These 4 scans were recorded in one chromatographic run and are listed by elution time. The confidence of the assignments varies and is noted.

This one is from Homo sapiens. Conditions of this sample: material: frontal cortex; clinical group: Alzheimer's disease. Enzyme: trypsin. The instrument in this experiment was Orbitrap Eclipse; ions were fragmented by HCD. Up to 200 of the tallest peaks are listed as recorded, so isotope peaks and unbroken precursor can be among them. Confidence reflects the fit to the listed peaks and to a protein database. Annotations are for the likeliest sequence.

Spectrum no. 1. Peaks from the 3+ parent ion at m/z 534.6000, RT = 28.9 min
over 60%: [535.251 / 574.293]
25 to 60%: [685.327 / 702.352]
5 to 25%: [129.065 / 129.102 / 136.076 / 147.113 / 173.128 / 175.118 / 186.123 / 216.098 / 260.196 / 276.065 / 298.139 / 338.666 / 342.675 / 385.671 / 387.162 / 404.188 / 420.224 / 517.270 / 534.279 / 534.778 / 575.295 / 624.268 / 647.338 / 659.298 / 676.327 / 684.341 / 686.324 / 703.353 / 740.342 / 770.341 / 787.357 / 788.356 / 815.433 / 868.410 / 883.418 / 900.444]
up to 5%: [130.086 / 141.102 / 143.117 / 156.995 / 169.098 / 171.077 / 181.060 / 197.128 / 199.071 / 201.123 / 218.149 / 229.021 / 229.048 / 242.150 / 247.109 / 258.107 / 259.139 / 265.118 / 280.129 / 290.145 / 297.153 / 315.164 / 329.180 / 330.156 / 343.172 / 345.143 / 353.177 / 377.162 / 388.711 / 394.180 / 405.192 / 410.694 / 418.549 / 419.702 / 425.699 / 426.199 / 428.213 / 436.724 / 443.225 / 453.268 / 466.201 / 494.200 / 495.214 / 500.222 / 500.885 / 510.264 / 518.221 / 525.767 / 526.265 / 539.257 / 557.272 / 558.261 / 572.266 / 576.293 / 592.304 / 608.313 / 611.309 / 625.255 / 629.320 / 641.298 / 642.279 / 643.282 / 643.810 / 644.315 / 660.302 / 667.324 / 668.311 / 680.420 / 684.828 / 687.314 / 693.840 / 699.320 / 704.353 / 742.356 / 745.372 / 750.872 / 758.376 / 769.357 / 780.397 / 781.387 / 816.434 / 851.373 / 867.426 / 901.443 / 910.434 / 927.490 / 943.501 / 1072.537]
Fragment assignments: y1 (175.118) | b2-NH3 (199.071) | b2 (216.098) | int(QL) (242.150) | int(EQ) (258.107) | y4^2 (259.139) | y2 (290.145) | int(EK(cam)-H2O) (297.153) | int(EK(cam)) (315.164) | b5^2 (330.156) | y6-H2O^2 (342.675) | b3 (345.143) | b6-NH3^2 (385.671) | y3-NH3 (387.162) | b6^2 (394.180) | y3 (404.188) | y3 isotope (405.192) | int(K(cam)EQ) (443.225) | y4 (517.270) | y5-NH3 (557.272) | int(EK(cam)EQ) (572.266) | y5 (574.293) | y5 isotope (575.295) | y5 2nd isotope (576.293) | y10^2 (629.320) | b5-H2O (641.298) | b5-NH3 (642.279) | b5-NH3 isotope (643.282) | b5 (659.298) | b5 isotope (660.302) | y6-H2O (684.341) | y6-NH3 (685.327) | y11^2 (693.840) | y6 (702.352) | y6 isotope (703.353) | y6 2nd isotope (704.353) | y12-NH3^2 (742.356) | y12^2 (750.872) | b6-H2O (769.357) | b6-NH3 (770.341) | b6 (787.357) | b6 isotope (788.356) | y7 (815.433) | y7 isotope (816.434) | b7-NH3 (883.418) | b7 (900.444) | b7 isotope (901.443) | y8 (943.501) | y9 (1072.537)
Potential peptides: {"TNEK(cam)EQLQGLNDR": "80%", "TNEKE(cam)QLQGLNDR": "10%", "none of these": "10%"}
Localization is not certain.

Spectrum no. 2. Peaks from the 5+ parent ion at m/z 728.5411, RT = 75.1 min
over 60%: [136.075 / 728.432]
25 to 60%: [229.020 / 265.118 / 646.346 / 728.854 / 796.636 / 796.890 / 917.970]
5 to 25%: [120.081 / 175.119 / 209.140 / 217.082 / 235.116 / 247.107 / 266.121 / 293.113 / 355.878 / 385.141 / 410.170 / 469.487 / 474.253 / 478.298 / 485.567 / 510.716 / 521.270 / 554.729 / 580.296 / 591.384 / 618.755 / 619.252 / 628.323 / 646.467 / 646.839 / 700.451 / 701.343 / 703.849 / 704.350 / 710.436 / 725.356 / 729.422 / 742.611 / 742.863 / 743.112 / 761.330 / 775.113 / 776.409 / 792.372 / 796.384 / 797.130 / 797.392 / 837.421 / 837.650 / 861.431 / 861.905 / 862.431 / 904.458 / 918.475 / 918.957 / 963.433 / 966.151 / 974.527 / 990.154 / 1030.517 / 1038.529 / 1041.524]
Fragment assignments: imm(Y) (136.075) | y1 (175.119) | a2 (265.118) | a2 isotope (266.121) | b2 (293.113) | y8^2 (521.270) | y10^2 (646.346) | y11^2 (703.849) | y11^2 isotope (704.350) | y6 (776.409) | y13^2 (796.890) | y13^2 isotope (797.392) | y14^2 (861.431) | y7 (904.458) | y15^2 (917.970) | y15^2 isotope (918.475) | y24^3 (966.151) | y16^2 (974.527) | y17^2 (1038.529) | y8 (1041.524)
Potential peptides: {"EYYSEADASHC(cam)IHQILESVN(deam)HIHQHDIVHR": "85%", "none of these": "15%"}

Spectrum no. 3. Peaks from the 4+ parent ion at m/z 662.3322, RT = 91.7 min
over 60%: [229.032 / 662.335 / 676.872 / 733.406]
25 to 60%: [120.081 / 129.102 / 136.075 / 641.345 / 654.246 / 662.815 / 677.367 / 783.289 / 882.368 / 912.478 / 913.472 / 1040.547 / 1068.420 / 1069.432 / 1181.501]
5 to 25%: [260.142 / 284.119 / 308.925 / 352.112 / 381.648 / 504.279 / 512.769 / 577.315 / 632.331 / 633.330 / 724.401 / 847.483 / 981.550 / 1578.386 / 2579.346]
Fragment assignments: y4 (504.279) | y10^2 (577.315) | y11-H2O^2 (632.331) | y11^2 (641.345) | b5 (654.246) | parent^4 (662.335) | y12^2 (676.872) | y13-H2O^2 (724.401) | y13^2 (733.406) | b6 (783.289) | b7 (882.368) | y8 (912.478) | y9 (1040.547) | b9 (1068.420) | b9 isotope (1069.432) | b10 (1181.501)
Potential peptides: {"SNH(cam)EEEVADLLAQIQASHITVER": "30%", "(cam)-SNHEEEVADLLAQIQASHITVER": "15%", "SNHE(cam)EEVADLLAQIQASHITVER": "15%", "SNHEE(cam)EVADLLAQIQASHITVER": "15%", "none of these": "25%"}
Localization is not certain.

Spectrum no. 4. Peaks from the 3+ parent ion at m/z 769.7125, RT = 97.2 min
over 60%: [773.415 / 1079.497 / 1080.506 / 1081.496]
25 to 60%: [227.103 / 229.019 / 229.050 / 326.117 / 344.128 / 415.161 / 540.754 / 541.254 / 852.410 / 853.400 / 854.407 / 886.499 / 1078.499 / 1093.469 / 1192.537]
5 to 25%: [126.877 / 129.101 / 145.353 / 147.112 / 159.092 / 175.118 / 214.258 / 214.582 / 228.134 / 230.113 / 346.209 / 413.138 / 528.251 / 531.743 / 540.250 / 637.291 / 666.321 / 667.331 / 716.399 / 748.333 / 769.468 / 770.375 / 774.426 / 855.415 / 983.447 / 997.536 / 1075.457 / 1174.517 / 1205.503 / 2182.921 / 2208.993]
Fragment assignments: y1-H2O (129.101) | y1 (147.112) | b3-H2O (326.117) | b3 (344.128) | y3 (346.209) | b4 (415.161) | b5 (528.251) | y6 (716.399) | y7 (773.415) | y8 (886.499) | y9-NH3 (997.536) | b10-H2O (1075.457) | b10 (1093.469) | b11-H2O (1174.517) | b11 (1192.537)
Potential peptides: {"C(pyrocam)SLALPHDESVTQLGQELAQK": "70%", "none of these": "30%"}